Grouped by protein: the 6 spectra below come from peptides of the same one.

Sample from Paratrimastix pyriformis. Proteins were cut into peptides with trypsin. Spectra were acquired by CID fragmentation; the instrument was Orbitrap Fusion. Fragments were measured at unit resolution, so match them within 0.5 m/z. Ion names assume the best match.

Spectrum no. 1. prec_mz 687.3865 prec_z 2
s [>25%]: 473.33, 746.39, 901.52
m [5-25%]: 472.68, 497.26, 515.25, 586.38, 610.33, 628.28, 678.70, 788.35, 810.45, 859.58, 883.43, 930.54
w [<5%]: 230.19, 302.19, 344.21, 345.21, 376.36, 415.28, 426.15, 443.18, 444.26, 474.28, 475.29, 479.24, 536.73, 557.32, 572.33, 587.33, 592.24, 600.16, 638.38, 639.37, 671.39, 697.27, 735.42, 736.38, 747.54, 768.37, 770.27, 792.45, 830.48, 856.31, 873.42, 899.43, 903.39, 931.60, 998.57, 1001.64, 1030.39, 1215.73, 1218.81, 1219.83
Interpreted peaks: y1 (376.36) | y2 (473.33) | y3 (586.38) | y4 (746.39) | y5 (859.58) | y6 (930.54) | y7 (1001.64) | y9++ (572.33) | b5 (444.26) | b6 (515.25) | b7 (628.28) | b8 (788.35) | b9 (901.52) | b10 (998.57) | b5-H2O (426.15) | b6-H2O (497.26) | b7-H2O (610.33) | b8-H2O (770.27) | b9-H2O (883.43) | y2 isotope (474.28) | y3 isotope (587.33) | y4 isotope (747.54) | y6 isotope (931.60)
Peptide: TEAAAALC[Carbamidomethyl]IPK[TMT6plex]
Probability: 99%

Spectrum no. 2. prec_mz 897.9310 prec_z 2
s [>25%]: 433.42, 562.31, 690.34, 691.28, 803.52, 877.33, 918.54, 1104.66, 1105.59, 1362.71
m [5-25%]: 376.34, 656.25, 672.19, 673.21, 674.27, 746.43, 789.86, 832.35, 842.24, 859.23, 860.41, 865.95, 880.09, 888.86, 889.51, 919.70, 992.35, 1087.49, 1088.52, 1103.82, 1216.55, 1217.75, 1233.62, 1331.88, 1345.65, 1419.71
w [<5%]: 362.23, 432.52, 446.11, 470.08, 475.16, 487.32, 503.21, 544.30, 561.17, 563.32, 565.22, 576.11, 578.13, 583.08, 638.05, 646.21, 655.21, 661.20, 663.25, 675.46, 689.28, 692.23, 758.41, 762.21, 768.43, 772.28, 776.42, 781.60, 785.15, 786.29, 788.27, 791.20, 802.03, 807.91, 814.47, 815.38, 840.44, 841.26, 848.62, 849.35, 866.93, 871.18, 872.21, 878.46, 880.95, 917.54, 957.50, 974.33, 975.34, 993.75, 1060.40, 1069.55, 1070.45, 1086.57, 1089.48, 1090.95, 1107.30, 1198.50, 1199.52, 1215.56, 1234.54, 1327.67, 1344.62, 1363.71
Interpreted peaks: y1 (376.34) | y2 (433.42) | y3 (562.31) | y4 (690.34) | y5 (803.52) | y6 (918.54) | y7 (1104.66) | y8 (1217.75) | y9 (1331.88) | y10++ (746.43) | y11++ (789.86) | y12++ (840.44) | b5 (578.13) | b7 (877.33) | b8 (992.35) | b10 (1233.62) | b11 (1362.71) | b12 (1419.71) | y7-H2O (1086.57) | b4-H2O (446.11) | b5-NH3 (561.17) | b6-H2O (673.21) | b7-H2O (859.23) | b7-NH3 (860.41) | b8-H2O (974.33) | b8-NH3 (975.34) | b9-H2O (1087.49) | b10-H2O (1215.56) | b10-NH3 (1216.55) | b11-H2O (1344.62) | b11-NH3 (1345.65) | parent-H2O++ (888.86) | y3 isotope (563.32) | b7 isotope (878.46) | y6 isotope (919.70) | b10 isotope (1234.54) | b11 isotope (1363.71)
Peptide: DTSC[Carbamidomethyl]NLWDLQEGK[TMT6plex]
Probability: 99%

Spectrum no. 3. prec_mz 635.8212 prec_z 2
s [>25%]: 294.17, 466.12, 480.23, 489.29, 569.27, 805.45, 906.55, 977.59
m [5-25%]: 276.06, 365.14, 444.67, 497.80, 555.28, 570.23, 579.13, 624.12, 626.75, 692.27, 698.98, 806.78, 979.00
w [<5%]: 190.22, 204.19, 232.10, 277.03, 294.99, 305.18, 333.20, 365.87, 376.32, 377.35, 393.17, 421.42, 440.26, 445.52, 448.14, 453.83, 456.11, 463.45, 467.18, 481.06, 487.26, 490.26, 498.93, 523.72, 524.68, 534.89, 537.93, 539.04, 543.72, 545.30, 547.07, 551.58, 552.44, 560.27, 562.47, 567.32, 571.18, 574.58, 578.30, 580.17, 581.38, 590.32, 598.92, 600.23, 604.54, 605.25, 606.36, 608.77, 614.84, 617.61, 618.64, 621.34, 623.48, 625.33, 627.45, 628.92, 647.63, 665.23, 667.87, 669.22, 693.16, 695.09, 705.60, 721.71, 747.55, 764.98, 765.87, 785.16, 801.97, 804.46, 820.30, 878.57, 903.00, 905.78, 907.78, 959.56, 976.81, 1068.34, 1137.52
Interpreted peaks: y2 (294.17) | y4 (466.12) | y5 (579.13) | b4 (805.45) | b5 (906.55) | b6 (977.59) | y2-H2O (276.06) | b6-H2O (959.56) | y3 or a1 (365.14) | y6 or b3 (692.27) | parent-H2O++ (626.75) | y4 isotope (467.18) | y5 isotope (580.17)
Peptide: [TMT6plex]-YWLITAC[Carbamidomethyl]D
Probability: 99%

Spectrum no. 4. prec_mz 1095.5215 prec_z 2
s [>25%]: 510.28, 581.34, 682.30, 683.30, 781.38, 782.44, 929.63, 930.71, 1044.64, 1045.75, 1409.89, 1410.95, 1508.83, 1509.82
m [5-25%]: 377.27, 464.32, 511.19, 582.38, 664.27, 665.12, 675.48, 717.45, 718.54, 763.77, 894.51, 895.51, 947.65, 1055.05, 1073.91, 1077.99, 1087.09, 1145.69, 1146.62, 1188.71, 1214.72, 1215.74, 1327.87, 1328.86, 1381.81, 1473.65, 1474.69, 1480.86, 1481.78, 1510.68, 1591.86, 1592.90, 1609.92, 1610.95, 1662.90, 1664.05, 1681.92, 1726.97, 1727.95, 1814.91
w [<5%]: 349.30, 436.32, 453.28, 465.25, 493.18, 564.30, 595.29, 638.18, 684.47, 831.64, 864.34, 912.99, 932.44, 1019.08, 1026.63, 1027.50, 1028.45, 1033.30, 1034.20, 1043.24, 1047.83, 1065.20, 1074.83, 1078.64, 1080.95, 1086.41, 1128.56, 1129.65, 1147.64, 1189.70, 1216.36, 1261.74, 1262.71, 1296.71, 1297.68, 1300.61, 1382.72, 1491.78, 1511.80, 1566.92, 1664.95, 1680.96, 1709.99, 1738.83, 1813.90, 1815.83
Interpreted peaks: y3 (453.28) | y4 (510.28) | y5 (581.34) | y6 (682.30) | y7 (781.38) | y8 (894.51) | y10 (1146.62) | y11 (1261.74) | y13 (1473.65) | y15 (1726.97) | y16 (1813.90) | b1 (377.27) | b2 (464.32) | b4 (717.45) | b6 (929.63) | b7 (1044.64) | b8 (1145.69) | b9 (1296.71) | b10 (1409.89) | b11 (1508.83) | b12 (1609.92) | b13 (1680.96) | y4-NH3 (493.18) | y6-H2O (664.27) | b7-H2O (1026.63) | b11-NH3 (1491.78) | b12-H2O (1591.86) | b12-NH3 (1592.90) | b13-H2O (1662.90) | a1 (349.30) | b2 isotope (465.25) | y4 isotope (511.19) | y5 isotope (582.38) | y6 isotope (683.30) | b4 isotope (718.54) | y7 isotope (782.44) | y8 isotope (895.51) | b6 isotope (930.71) | y10 isotope (1147.64) | y11 isotope (1262.71) | b10 isotope (1410.95) | y13 isotope (1474.69)
Peptide: [TMT6plex]-FSPRPDDTC[Trioxidation]LVTAGYDR
Probability: 90%

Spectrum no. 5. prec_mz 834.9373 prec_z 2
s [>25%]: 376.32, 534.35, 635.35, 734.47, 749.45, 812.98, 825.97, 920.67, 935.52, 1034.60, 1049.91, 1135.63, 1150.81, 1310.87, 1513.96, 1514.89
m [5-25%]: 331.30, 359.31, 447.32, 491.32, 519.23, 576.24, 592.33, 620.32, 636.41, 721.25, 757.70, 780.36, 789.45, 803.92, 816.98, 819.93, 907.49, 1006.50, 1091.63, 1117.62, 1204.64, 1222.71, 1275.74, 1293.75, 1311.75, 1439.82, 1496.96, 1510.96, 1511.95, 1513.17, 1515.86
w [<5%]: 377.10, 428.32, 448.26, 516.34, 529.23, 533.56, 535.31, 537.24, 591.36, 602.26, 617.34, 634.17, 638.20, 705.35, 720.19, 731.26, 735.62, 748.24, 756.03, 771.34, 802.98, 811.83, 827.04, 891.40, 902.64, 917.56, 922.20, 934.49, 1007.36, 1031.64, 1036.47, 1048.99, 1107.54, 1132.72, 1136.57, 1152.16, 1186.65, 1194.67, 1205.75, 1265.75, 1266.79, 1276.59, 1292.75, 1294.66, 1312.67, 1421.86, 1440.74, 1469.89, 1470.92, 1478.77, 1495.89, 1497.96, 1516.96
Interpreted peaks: y1 (376.32) | y2 (447.32) | y3 (534.35) | y4 (635.35) | y5 (734.47) | y6 (920.67) | y7 (1049.91) | y8 (1150.81) | y9 (1310.87) | b1 (359.31) | b2 (519.23) | b3 (620.32) | b4 (749.45) | b5 (935.52) | b6 (1034.60) | b7 (1135.63) | b8 (1222.71) | b9 (1293.75) | y7-H2O (1031.64) | y8-H2O (1132.72) | y9-H2O (1292.75) | b3-H2O (602.26) | b5-H2O (917.56) | b7-H2O (1117.62) | b8-H2O (1204.64) | b9-H2O (1275.74) | a1 (331.30) | a2 (491.32) | a3 (592.33) | a4 (721.25) | a5 (907.49) | a8 (1194.67) | parent-H2O++ (825.97) | y2 isotope (448.26) | y3 isotope (535.31) | y4 isotope (636.41) | y5 isotope (735.62) | b7 isotope (1136.57) | b8-H2O isotope (1205.75) | b9-H2O isotope (1276.59) | b9 isotope (1294.66) | y9 isotope (1311.75)
Peptide: [TMT6plex]-EC[Carbamidomethyl]TEWVTSAK[TMT6plex]
Probability: 99%

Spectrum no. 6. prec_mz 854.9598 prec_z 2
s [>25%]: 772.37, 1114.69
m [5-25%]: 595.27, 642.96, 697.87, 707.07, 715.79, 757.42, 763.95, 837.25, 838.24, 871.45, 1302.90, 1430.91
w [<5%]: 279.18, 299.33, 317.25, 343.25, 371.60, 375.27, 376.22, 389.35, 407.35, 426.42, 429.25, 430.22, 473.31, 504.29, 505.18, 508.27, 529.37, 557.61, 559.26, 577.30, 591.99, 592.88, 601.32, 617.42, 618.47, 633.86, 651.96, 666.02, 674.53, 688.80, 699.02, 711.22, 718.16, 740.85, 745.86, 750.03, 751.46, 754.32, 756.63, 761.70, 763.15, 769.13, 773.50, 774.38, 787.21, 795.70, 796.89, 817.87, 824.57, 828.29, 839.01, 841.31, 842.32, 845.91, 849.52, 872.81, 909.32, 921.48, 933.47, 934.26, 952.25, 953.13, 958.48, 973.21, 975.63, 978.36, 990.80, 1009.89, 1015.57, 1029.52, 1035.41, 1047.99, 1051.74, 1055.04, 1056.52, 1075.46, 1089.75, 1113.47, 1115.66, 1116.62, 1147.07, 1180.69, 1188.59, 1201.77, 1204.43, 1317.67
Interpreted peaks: y5 (595.27) | y7 (751.46) | b1 (343.25) | b2 (529.37) | b4 (757.42) | b5 (871.45) | b6 (958.48) | b7 (1015.57) | b8 (1114.69) | b9 (1201.77) | b11 (1430.91) | y5-H2O (577.30) | parent-H2O++ (845.91) | b8 isotope (1115.66)
Peptide: [TMT6plex]-LWDINSGVSTQLF
Probability: 99%

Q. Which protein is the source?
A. Guanine nucleotide-binding protein (PAPYR_234, A0ABQ8UVT2).

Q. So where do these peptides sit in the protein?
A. TEAAAALCIPK (4-14), LWDINSGVSTQLF (95-107), ECTEWVTSAK (150-159), FSPRPDDTCLVTAGYDR (160-176), DTSCNLWDLQEGK (217-229), YWLITACD (250-257).

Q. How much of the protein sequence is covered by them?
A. 72 of 321 residues; coverage 22%.